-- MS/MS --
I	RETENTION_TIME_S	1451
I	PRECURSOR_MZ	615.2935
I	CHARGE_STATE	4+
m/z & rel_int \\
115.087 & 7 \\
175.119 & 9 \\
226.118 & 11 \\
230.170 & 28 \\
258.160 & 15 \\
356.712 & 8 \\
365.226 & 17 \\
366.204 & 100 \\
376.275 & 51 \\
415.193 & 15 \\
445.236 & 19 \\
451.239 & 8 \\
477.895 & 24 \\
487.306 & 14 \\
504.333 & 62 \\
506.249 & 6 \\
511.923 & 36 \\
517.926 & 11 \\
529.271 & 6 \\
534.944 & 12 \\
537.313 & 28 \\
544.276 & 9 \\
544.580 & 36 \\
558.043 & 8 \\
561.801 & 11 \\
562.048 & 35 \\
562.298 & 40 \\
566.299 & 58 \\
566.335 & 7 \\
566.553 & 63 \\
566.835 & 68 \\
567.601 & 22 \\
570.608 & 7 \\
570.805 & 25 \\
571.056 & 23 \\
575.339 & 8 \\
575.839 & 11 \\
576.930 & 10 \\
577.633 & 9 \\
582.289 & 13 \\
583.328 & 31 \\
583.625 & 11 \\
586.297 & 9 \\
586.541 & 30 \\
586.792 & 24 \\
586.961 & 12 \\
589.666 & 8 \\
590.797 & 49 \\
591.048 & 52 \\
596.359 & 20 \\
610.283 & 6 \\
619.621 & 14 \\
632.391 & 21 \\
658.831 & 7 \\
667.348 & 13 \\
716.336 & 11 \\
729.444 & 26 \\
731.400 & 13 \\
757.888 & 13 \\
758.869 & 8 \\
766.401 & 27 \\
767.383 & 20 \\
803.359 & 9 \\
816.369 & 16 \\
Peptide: [TMT6plex]-ERFS[Phospho]PPRHDMS[Phospho]PQQK[TMT6plex]
Est. probability: 0.99
Elemental formula: C94[13C]8H164N28[15N]2O34P2S
Theoretical neutral mass: 2457.1431 Da
Matched intensity: 41%
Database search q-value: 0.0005
Source protein: Serrate RNA effector molecule homolog (srrt, Q66I22)
Location: 68-82
Protein's organism: Danio rerio
Measured neutral mass: 2457.145 Da
Order not shown by the fragments: E1-R2, F3-S4, P5-H8, M10-S11
Peak assignments: 366.204 [b4-H3PO4++], 504.333 [y2], 591.048 [precursor-H3PO4++++ isotope], 376.275 [y1], 590.797 [precursor-H3PO4++++], 230.170 [cleaved tag], 766.401 [y11-H3PO4++], 729.444 [y4], 477.895 [b9+++], 632.391 [y3], 365.226 [y4++], 816.369 [b11-H3PO4++], 258.160 [b2++], 415.193 [b4++], 487.306 [y2-NH3], 731.400 [b4-H3PO4], 667.348 [b9-H3PO4++], 716.336 [b9++], 356.712 [y4-NH3++], 658.831 [b8++], 506.249 [PRHD internal]

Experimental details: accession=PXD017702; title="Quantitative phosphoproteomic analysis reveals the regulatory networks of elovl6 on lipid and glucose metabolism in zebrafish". Material from Danio rerio was analysed. Sample conditions: material: liver; extract: IMAC phosphopeptide enrichment; tmt mix: wild type and elovl6 knockout livers. Protease: trypsin. These are HCD spectra acquired on Q Exactive Plus.